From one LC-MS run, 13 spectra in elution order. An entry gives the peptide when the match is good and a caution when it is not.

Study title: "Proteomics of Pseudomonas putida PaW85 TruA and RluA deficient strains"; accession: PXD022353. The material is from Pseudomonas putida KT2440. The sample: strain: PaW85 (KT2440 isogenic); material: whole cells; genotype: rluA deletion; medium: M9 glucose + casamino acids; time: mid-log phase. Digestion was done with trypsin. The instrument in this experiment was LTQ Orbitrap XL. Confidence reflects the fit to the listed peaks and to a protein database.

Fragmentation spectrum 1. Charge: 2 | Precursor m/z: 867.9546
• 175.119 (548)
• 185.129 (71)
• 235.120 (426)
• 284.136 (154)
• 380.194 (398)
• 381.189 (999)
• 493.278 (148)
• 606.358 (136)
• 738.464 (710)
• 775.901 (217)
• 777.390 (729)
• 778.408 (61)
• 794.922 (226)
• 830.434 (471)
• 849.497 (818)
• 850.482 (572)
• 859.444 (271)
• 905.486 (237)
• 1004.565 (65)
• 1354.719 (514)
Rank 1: AISDTDKVKPGLEPHQ
Confidence in the match: 90%
Close rivals: -
Modified residues: none
Precursor mass error: -0.1 ppm
Share of listed intensity explained: 56%
Bond coverage: 6 of 15
Protein: Glutathione hydrolase proenzyme (ggt, Q88E09)
Protein positions: 347-362
Specificity: one end was not made by the enzyme
Fragment matches:
• 175.119 (548) ?
• 185.129 (71) b2
• 235.120 (426) int(PH)
• 284.136 (154) y2
• 380.194 (398) ?
• 381.189 (999) y3
• 493.278 (148) ?
• 606.358 (136) ?
• 738.464 (710) ?
• 775.901 (217) y14++
• 777.390 (729) y7
• 778.408 (61) ?
• 794.922 (226) b15++
• 830.434 (471) b8
• 849.497 (818) ?
• 850.482 (572) ?
• 859.444 (271) prec-NH3++
• 905.486 (237) y8
• 1004.565 (65) ?
• 1354.719 (514) b13

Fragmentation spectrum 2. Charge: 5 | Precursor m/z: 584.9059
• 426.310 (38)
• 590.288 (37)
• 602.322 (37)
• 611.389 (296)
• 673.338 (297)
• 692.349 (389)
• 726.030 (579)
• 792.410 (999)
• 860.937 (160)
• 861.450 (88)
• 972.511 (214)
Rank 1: KLLAQGMTGPEAHPLSRPSQVEGEAASR selected as M+3
Confidence in the match: 90%
Close rivals: -
Modified residues: none
Share of listed intensity explained: 89%
Bond coverage: 8 of 27
Fragment matches:
• 426.310 (38) b4
• 590.288 (37) y6
• 602.322 (37) ?
• 611.389 (296) b6
• 673.338 (297) y19+++
• 692.349 (389) y20+++
• 726.030 (579) y21+++
• 792.410 (999) y15++
• 860.937 (160) y16++
• 861.450 (88) ?
• 972.511 (214) ?

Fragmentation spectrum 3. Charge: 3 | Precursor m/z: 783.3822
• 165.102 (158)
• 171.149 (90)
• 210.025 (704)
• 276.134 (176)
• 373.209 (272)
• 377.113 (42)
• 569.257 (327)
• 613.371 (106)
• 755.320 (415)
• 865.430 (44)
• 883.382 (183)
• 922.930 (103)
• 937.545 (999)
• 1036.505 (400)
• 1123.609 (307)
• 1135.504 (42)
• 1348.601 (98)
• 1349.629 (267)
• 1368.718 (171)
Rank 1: FQNLDQGYRVEGNPNLEPEK selected as M+1
Confidence in the match: 90%
Close rivals: -
Modified residues: none
Share of listed intensity explained: 18%
Bond coverage: 4 of 19
Protein: Outer membrane heme receptor (PP_1006, Q88P47)
Protein positions: 625-644
Fragment matches:
• 165.102 (158) ?
• 171.149 (90) ?
• 210.025 (704) ?
• 276.134 (176) b2
• 373.209 (272) y3
• 377.113 (42) ?
• 569.257 (327) ?
• 613.371 (106) ?
• 755.320 (415) ?
• 865.430 (44) y15++
• 883.382 (183) ?
• 922.930 (103) ?
• 937.545 (999) ?
• 1036.505 (400) b18++
• 1123.609 (307) ?
• 1135.504 (42) ?
• 1348.601 (98) ?
• 1349.629 (267) ?
• 1368.718 (171) ?

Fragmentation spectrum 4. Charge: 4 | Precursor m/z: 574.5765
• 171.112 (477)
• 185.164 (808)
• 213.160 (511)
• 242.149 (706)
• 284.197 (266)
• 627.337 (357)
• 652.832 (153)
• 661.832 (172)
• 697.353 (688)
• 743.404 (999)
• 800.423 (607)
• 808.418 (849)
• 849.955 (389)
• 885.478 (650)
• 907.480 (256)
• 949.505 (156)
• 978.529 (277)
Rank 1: LVALQAVNPSVRDSEIDALRK selected as M+1
Confidence in the match: 90%
Close rivals: -
Modified residues: none
Share of listed intensity explained: 67%
Bond coverage: 7 of 20
Protein: RNA polymerase-associated protein RapA (rapA, Q88NR0)
Protein positions: 903-923
Fragment matches:
• 171.112 (477) int(VA)
• 185.164 (808) a2
• 213.160 (511) b2
• 242.149 (706) int(LQ)
• 284.197 (266) b3
• 627.337 (357) ?
• 652.832 (153) ?
• 661.832 (172) ?
• 697.353 (688) ?
• 743.404 (999) y13++
• 800.423 (607) y14++
• 808.418 (849) ?
• 849.955 (389) y15++
• 885.478 (650) y16++
• 907.480 (256) ?
• 949.505 (156) y17++
• 978.529 (277) ?

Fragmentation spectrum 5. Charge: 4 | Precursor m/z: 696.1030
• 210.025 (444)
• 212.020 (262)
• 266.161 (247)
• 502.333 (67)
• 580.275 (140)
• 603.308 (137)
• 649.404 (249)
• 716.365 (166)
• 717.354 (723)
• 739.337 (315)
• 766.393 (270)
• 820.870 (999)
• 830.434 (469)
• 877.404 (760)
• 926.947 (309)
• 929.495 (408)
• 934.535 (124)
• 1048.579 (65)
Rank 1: HKPEYTPHVDTGDYIVVINAEQ[Deamidated]VR
Confidence in the match: 80%
Close rivals: other [20%]
Fragment matches:
• 210.025 (444) ?
• 212.020 (262) ?
• 266.161 (247) b2
• 502.333 (67) ?
• 580.275 (140) ?
• 603.308 (137) y5
• 649.404 (249) ?
• 716.365 (166) ?
• 717.354 (723) y6
• 739.337 (315) b13++
• 766.393 (270) ?
• 820.870 (999) b14++
• 830.434 (469) y7
• 877.404 (760) b15++
• 926.947 (309) b16++
• 929.495 (408) y8
• 934.535 (124) ?
• 1048.579 (65) ?

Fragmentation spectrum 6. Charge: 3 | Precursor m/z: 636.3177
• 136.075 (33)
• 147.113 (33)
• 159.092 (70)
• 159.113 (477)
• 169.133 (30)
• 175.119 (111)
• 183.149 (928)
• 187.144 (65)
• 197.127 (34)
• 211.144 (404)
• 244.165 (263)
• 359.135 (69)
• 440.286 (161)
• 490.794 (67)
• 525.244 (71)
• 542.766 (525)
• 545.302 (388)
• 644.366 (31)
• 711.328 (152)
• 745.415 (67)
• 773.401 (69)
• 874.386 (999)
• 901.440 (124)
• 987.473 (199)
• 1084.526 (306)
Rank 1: STGDGRDLVMETVGAIER selected as M+1
Confidence in the match: 90%
Close rivals: -
Modified residues: none
Share of listed intensity explained: 17%
Bond coverage: 6 of 17
Protein: Methyl-accepting chemotaxis transducer (PP_0317, Q88R17)
Protein positions: 332-349
Fragment matches:
• 136.075 (33) ?
• 147.113 (33) ?
• 159.092 (70) ?
• 159.113 (477) ?
• 169.133 (30) ?
• 175.119 (111) y1
• 183.149 (928) ?
• 187.144 (65) ?
• 197.127 (34) ?
• 211.144 (404) ?
• 244.165 (263) ?
• 359.135 (69) ?
• 440.286 (161) ?
• 490.794 (67) ?
• 525.244 (71) ?
• 542.766 (525) ?
• 545.302 (388) y5
• 644.366 (31) y6
• 711.328 (152) ?
• 745.415 (67) y7
• 773.401 (69) y14++
• 874.386 (999) ?
• 901.440 (124) b9
• 987.473 (199) y9-H2O
• 1084.526 (306) ?

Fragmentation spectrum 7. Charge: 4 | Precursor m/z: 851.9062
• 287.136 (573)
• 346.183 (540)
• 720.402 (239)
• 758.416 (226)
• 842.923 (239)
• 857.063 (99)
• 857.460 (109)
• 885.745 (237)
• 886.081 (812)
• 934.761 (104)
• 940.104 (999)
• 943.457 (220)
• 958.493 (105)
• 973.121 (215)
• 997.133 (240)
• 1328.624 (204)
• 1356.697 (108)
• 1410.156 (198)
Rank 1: SLSQAVYSTENNGHFGLNYEAYTHFTSPIR selected as M+1
Confidence in the match: 35%
Close rivals: SLSQAVYSTENN[Deamidated]GHFGLNYEAYTHFTSPIR [15%]; other [50%]
Fragment matches for the leading candidate:
• 287.136 (573) int(SQA)
• 346.183 (540) ?
• 720.402 (239) y6
• 758.416 (226) ?
• 842.923 (239) ?
• 857.063 (99) ?
• 857.460 (109) y7
• 885.745 (237) y23+++
• 886.081 (812) y23+++ 13C
• 934.761 (104) ?
• 940.104 (999) y24+++
• 943.457 (220) ?
• 958.493 (105) ?
• 973.121 (215) y25+++
• 997.133 (240) ?
• 1328.624 (204) ?
• 1356.697 (108) ?
• 1410.156 (198) ?

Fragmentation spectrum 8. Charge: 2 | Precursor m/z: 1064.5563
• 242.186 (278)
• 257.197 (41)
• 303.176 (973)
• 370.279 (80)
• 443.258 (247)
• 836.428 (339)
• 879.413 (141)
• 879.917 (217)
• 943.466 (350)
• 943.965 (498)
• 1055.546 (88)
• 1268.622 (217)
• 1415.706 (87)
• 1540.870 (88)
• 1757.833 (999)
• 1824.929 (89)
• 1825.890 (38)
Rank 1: IKKPMNFGFLDFTGLDQR selected as M+1
Confidence in the match: 90%
Close rivals: -
Modified residues: none
Share of listed intensity explained: 92%
Bond coverage: 6 of 17
Protein: Aminoglycoside phosphotransferase domain-containing protein (PP_4684, Q88DY4)
Protein positions: 42-59
Fragment matches:
• 242.186 (278) b2
• 257.197 (41) int(KK)
• 303.176 (973) y2
• 370.279 (80) b3
• 443.258 (247) ?
• 836.428 (339) y7
• 879.413 (141) y15++
• 879.917 (217) y15++ 13C
• 943.466 (350) y16++
• 943.965 (498) y16++ 13C
• 1055.546 (88) prec-NH3++
• 1268.622 (217) y11
• 1415.706 (87) y12
• 1540.870 (88) ?
• 1757.833 (999) y15
• 1824.929 (89) b16
• 1825.890 (38) ?

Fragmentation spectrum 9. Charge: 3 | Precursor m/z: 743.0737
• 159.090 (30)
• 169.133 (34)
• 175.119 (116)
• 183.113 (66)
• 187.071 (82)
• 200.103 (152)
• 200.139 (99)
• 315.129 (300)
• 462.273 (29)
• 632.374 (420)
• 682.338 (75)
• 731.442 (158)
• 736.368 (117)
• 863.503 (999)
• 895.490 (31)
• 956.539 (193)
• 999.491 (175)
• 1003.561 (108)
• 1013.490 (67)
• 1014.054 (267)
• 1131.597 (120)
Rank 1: AQDWPQLTIVRPSFLLGER selected as M+1
Confidence in the match: 60%
Close rivals: other [40%]
Fragment matches:
• 159.090 (30) imm(W)
• 169.133 (34) ?
• 175.119 (116) y1
• 183.113 (66) ?
• 187.071 (82) int(GE)
• 200.103 (152) b2
• 200.139 (99) ?
• 315.129 (300) b3
• 462.273 (29) ?
• 632.374 (420) ?
• 682.338 (75) ?
• 731.442 (158) ?
• 736.368 (117) ?
• 863.503 (999) y15++
• 895.490 (31) ?
• 956.539 (193) y16++
• 999.491 (175) ?
• 1003.561 (108) ?
• 1013.490 (67) ?
• 1014.054 (267) y17++
• 1131.597 (120) ?

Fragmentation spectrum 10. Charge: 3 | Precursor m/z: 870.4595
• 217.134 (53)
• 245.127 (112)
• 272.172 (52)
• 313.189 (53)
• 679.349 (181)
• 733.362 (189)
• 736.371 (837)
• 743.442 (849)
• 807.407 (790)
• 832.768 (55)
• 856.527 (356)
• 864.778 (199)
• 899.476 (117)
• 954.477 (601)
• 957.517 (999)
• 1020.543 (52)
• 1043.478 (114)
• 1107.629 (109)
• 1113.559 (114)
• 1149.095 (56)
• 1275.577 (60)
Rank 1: IAQASGNHYFADIINHLGTSIIPR selected as M+1
Confidence in the match: 90%
Close rivals: -
Modified residues: none
Share of listed intensity explained: 25%
Bond coverage: 6 of 23
Protein: Transcriptional regulator, GntR family (PP_3603, Q88GW4)
Protein positions: 165-188
Fragment matches:
• 217.134 (53) ?
• 245.127 (112) ?
• 272.172 (52) y2
• 313.189 (53) b3
• 679.349 (181) ?
• 733.362 (189) ?
• 736.371 (837) ?
• 743.442 (849) y7
• 807.407 (790) ?
• 832.768 (55) ?
• 856.527 (356) y8
• 864.778 (199) ?
• 899.476 (117) ?
• 954.477 (601) ?
• 957.517 (999) ?
• 1020.543 (52) ?
• 1043.478 (114) ?
• 1107.629 (109) y10
• 1113.559 (114) ?
• 1149.095 (56) ?
• 1275.577 (60) b12

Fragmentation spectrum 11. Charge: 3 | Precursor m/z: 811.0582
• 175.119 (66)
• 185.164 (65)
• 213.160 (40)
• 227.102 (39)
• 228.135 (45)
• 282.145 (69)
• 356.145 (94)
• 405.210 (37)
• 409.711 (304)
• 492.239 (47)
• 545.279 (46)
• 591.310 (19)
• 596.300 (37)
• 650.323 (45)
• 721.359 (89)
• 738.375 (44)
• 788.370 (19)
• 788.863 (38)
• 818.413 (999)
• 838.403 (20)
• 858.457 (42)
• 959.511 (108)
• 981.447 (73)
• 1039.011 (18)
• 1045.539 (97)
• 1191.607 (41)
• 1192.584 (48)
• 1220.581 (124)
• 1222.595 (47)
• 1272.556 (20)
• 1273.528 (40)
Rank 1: IGDFFGVEDYELNLPAEQFAR selected as M+1
Confidence in the match: 90%
Close rivals: -
Modified residues: none
Share of listed intensity explained: 58%
Bond coverage: 5 of 20
Protein: Transcriptional regulator, Cro/CI family (PP_0497, Q88QJ4)
Protein positions: 51-71
Fragment matches:
• 175.119 (66) y1
• 185.164 (65) ?
• 213.160 (40) ?
• 227.102 (39) ?
• 228.135 (45) int(LN)
• 282.145 (69) ?
• 356.145 (94) ?
• 405.210 (37) ?
• 409.711 (304) y7++
• 492.239 (47) ?
• 545.279 (46) ?
• 591.310 (19) ?
• 596.300 (37) ?
• 650.323 (45) y5
• 721.359 (89) y6
• 738.375 (44) ?
• 788.370 (19) ?
• 788.863 (38) ?
• 818.413 (999) y7
• 838.403 (20) ?
• 858.457 (42) ?
• 959.511 (108) ?
• 981.447 (73) ?
• 1039.011 (18) ?
• 1045.539 (97) y9
• 1191.607 (41) ?
• 1192.584 (48) ?
• 1220.581 (124) ?
• 1222.595 (47) ?
• 1272.556 (20) ?
• 1273.528 (40) ?

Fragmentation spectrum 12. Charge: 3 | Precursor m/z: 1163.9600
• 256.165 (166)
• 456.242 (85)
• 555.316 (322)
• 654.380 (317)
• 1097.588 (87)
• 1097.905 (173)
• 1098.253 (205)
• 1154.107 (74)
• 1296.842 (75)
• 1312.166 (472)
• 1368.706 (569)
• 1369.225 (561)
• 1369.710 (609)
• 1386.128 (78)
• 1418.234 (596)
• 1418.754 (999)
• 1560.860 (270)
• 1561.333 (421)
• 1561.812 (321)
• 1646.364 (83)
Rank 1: VVGIDAVVLSTQHNPEVSQKDLQEAVMELIVK selected as M+1
Confidence in the match: 45%
Close rivals: VVGIDAVVLSTQHNPEVSLKDLQEAVM[Oxidation]ELIVK [10%]; other [45%]
Another sequence also explains some of the peaks.
Fragment matches for the leading candidate:
• 256.165 (166) b3
• 456.242 (85) ?
• 555.316 (322) b6
• 654.380 (317) b7
• 1097.588 (87) ?
• 1097.905 (173) ?
• 1098.253 (205) ?
• 1154.107 (74) y20++
• 1296.842 (75) ?
• 1312.166 (472) y23++
• 1368.706 (569) y24++
• 1369.225 (561) ?
• 1369.710 (609) ?
• 1386.128 (78) ?
• 1418.234 (596) y25++
• 1418.754 (999) ?
• 1560.860 (270) ?
• 1561.333 (421) ?
• 1561.812 (321) ?
• 1646.364 (83) ?

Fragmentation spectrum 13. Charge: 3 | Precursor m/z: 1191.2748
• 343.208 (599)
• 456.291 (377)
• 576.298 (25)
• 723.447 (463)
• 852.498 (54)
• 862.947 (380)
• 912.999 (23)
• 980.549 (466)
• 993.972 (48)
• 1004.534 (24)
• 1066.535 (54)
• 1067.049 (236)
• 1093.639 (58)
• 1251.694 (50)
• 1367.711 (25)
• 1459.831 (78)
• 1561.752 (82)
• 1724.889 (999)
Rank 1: YAEVLLSEVGQGTVDWVPNFDGTLQEPAVLPAR selected as M+1
Confidence in the match: 80%
Close rivals: YSEVLLGELGQGTVDWVPNFDGTLQEPAVLPAR selected as M+1 [10%]
Another sequence also explains some of the peaks.
Fragment matches for the leading candidate:
• 343.208 (599) y3
• 456.291 (377) y4
• 576.298 (25) b5
• 723.447 (463) y7
• 852.498 (54) y8
• 862.947 (380) y16++
• 912.999 (23) ?
• 980.549 (466) y9
• 993.972 (48) ?
• 1004.534 (24) b9
• 1066.535 (54) ?
• 1067.049 (236) ?
• 1093.639 (58) y10
• 1251.694 (50) y12
• 1367.711 (25) ?
• 1459.831 (78) ?
• 1561.752 (82) b15
• 1724.889 (999) y16